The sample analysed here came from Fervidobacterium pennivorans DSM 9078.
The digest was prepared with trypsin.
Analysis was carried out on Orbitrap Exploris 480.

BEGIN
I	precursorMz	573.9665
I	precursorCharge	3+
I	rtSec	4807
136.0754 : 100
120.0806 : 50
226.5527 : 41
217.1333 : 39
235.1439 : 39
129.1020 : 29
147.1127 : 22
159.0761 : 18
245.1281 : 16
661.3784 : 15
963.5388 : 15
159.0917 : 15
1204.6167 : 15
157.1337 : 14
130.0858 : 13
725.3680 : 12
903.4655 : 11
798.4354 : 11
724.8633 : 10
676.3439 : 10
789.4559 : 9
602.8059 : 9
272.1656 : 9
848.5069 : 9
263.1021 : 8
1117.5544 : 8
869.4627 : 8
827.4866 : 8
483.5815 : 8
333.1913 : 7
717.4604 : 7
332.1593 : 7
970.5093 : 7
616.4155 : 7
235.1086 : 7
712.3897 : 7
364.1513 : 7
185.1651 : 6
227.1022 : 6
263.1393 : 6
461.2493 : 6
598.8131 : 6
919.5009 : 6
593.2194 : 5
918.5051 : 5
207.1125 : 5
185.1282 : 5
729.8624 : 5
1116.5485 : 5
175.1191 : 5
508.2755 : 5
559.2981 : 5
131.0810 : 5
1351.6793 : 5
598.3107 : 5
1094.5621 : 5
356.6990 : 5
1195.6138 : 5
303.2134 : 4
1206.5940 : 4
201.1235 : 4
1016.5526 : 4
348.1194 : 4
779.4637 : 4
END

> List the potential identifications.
{"TGIPFSFTAHSLGAWK": "99%"}

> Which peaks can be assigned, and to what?
120.0806 = immonium F | 129.1020 = y1-H2O | 130.0858 = y1-NH3 | 131.0810 = a2 | 147.1127 = y1 | 159.0761 = b2 | 159.0917 = immonium W | 272.1656 = b3 | 332.1593 = internal PFS | 333.1913 = y2 | 461.2493 = y4 | 483.5815 = y13 3+ | 559.2981 = y10 2+ | 602.8059 = y11 2+ | 661.3784 = y6 | 676.3439 = y12 2+ | 724.8633 = y13 2+ | 725.3680 = y13 2+ iso1 | 798.4354 = y7 | 869.4627 = y8 | 970.5093 = y9 | 1204.6167 = y11 | 1351.6793 = y12
Apparently also in the isolation window: YVFDTMDMTSIIRK [z=3] - 263.1393 = b2 | 303.2134 = y2 | 616.4155 = y5 | 717.4604 = y6 | 848.5069 = y7 | 1094.5621 = y9 | 1195.6138 = y10